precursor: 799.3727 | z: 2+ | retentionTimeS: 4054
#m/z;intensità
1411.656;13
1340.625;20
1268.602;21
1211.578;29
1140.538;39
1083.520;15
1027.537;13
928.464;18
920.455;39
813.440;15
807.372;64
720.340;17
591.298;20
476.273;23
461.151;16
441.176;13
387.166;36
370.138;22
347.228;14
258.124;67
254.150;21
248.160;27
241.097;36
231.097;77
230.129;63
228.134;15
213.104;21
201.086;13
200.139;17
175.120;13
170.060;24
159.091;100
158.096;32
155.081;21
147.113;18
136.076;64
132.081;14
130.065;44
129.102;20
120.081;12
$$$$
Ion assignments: y1 = 147.113 | y2 = 248.160 | y3 = 347.228 | y4 = 476.273 | y5 = 591.298 | y6 = 720.340 | y7 = 807.372 | y8 = 920.455 | y9 = 1083.520 | y10 = 1140.538 | y11 = 1211.578 | y12 = 1340.625 | y13 = 1411.656 | b2 = 258.124 | b3 = 387.166 | y1-18 = 129.102 | a2 = 230.129 | int AE = 201.086 | int SEDE = 461.151 | imm(Y) = 136.076 | imm(W) = 159.091
Suggested sequence: WAEAGYISEDEVTK
P(correct): 0.99
Modified residues: none; Molecular formula: C71H104N16O26; Share of listed intensity explained: 61%; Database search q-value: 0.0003; Precursor neutral mass: 1596.731 Da; Order not fixed by the main ion series: none

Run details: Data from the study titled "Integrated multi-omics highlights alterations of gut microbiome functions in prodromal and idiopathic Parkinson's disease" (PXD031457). Conditions of this sample: organism: human gut metagenome; material: feces. Protein cleavage by trypsin. For these measurements the instrument was Q Exactive HF.